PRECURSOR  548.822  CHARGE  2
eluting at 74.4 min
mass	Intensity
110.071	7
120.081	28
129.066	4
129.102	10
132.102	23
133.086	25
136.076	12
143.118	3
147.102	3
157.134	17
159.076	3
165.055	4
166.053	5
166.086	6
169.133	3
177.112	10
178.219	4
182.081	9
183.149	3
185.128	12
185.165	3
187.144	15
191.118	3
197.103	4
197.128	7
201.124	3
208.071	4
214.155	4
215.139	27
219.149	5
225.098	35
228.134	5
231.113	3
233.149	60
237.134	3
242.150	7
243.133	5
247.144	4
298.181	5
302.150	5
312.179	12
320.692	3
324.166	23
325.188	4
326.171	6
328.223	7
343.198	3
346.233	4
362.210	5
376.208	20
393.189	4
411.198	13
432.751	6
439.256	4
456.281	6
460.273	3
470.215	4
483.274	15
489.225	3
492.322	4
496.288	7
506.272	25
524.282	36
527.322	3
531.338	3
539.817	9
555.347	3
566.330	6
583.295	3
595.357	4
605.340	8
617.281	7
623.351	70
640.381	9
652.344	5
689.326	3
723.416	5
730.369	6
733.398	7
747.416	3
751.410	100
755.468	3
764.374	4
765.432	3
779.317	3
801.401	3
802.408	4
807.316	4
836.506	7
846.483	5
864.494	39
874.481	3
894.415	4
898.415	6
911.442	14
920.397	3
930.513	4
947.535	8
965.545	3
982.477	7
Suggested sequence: SHVSLVQLTL - 99%
PTMs: none | Formula: C49H85N13O15 | Theoretical neutral mass: 1095.6288 Da | Backbone bonds with an ion: 8 of 9 | Taxon: Homo sapiens | Neutral mass: 1095.629 Da
Explained peaks: immonium H 110.071, y1 132.102, a2 197.103, int SL 201.124, int QL-CO 214.155, y2-H2O 215.139, b2 225.098, int VQ 228.134, y2 233.149, int HV 237.134, int QL 242.150, b6++ 312.179, b3 324.166, int QLT-H2O 325.188, y3-H2O 328.223, int QLT 343.198, y3 346.233, b7++ 376.208, b4-H2O 393.189, b4 411.198, b8++ 432.751, y4-H2O 456.281, b9++ 483.274, a5 496.288, b5-H2O 506.272, b5 524.282, parent-H2O++ 539.817, y5-H2O 555.347, a6 595.357, b6-H2O 605.340, b6 623.351, a7 723.416, b7-H2O 733.398, b7 751.410, y7-H2O 755.468, b8-H2O 846.483, b8 864.494, b9-H2O 947.535, b9 965.545

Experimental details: Organism of origin: Homo sapiens. Experimental condition: extract: HLA-I bound peptides (immunoprecipitation). The peptides went into the measurement without being digested by a protease. Measured on Orbitrap Fusion Lumos (HCD).